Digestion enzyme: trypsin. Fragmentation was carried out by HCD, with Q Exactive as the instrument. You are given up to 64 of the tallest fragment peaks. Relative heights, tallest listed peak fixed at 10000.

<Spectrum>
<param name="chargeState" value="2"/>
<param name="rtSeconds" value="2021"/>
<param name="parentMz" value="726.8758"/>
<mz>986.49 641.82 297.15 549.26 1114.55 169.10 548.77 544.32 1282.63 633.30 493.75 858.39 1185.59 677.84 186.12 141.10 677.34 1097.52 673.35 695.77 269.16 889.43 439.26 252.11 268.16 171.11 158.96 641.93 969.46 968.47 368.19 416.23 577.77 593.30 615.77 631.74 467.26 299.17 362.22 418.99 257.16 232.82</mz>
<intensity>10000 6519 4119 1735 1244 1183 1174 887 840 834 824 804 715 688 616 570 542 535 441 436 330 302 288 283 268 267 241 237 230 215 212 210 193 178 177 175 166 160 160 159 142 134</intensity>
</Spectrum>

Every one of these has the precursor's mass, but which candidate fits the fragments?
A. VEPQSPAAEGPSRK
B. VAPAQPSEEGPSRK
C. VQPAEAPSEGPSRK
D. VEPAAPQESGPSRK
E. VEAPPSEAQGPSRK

Answer: B
Number of matched b and y ions: 3 for A, 14 for B, 3 for C, 2 for D and 2 for E.

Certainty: very strong
Labelled peaks: 141.10 [internal-AP-CO], 169.10 [internal-AP], 171.11 [b2], 268.16 [b3], 297.15 [internal-PAQ], 368.19 [internal-APAQ], 439.26 [a5], 467.26 [b5], 493.75 [y9(2+)], 544.32 [y5], 548.77 [y10-H2O(2+)], 549.26 [y10-NH3(2+)], 593.30 [y11(2+)], 633.30 [y12-NH3(2+)], 641.82 [y12(2+)], 673.35 [y6], 677.34 [y13(2+)], 677.84 [y13(2+)+i], 889.43 [y8], 968.47 [y9-H2O], 969.46 [y9-NH3], 986.49 [y9], 1097.52 [y10-NH3], 1114.55 [y10], 1185.59 [y11], 1282.63 [y12]